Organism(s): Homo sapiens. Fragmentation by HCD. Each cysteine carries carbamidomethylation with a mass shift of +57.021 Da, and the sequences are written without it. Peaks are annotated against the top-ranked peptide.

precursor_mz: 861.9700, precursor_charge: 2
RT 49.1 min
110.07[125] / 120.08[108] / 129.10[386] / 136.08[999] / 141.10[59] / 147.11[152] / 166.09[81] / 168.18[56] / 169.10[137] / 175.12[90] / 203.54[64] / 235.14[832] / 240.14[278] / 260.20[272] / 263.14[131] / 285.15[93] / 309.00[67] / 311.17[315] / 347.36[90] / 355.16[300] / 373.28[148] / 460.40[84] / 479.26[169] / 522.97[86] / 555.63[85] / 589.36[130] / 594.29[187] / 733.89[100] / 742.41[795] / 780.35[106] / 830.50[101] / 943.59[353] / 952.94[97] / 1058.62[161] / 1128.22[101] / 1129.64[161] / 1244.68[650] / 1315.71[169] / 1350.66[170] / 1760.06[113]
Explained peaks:
- y1 +K, 147.11
- y2 +L, 260.20
- y3 +I, 373.28
- y5 +SE, 589.36
- y7 +QL, 830.50
- y8 +L, 943.59
- y9 +D, 1058.62
- y10 +A, 1129.64
- y11 +D, 1244.68
- y12 +A, 1315.71
- y14²⁺ +PA, 742.41
- b2 +[Gln->pyro-Glu]-QK, 240.14
- b5 +PAA, 479.26
- b6 +D, 594.29
- b8 +AD, 780.35
- b13, 1350.66
- y1-H2O, 129.10
- y14-NH3²⁺, 733.89
- internal PA-CO, 141.10
- internal PA, 169.10
- internal PAAD, 355.16
Peptide matches:
* [Gln->pyro-Glu]-QKPAADADLQLSEILK	99%
Formula: C76H127N19O26 | Calculated monoisotopic mass: 1721.9200 Da | Error: +3.2 ppm | Intensity explained: 58% | Cleavages seen: 11 of 15 | Source protein: Chromodomain-helicase-DNA-binding protein 1-like (CHD1L, Q86WJ1)